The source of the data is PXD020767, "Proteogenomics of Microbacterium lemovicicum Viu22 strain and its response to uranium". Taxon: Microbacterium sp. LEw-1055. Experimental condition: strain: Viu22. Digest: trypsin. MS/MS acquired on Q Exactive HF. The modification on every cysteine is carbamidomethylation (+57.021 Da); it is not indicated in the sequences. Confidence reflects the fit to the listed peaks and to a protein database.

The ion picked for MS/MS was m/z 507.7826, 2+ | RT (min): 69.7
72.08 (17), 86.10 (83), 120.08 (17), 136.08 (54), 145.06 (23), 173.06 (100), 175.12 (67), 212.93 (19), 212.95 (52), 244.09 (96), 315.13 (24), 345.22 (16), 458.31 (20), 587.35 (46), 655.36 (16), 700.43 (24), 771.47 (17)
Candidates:
1. DGAAIEIGLR (fairly confident)
2. DGAAIELGLR (doubtful)
Leucine and isoleucine cannot be told apart here.
Mods: none; Molecular formula: C43H75N13O15; Mass error: +0.1 ppm; Backbone bonds with an ion: 7 of 9; Residues whose order the peaks leave open: D1-G2, G8-L9
Fragment matches (first sequence): 175.12 (y1 +R), 345.22 (y3 +GL), 458.31 (y4 +I), 587.35 (y5 +E), 700.43 (y6 +I), 771.47 (y7 +A), 173.06 (b2 +DG), 244.09 (b3 +A), 315.13 (b4 +A), 145.06 (a2), 86.10 (imm(L/I))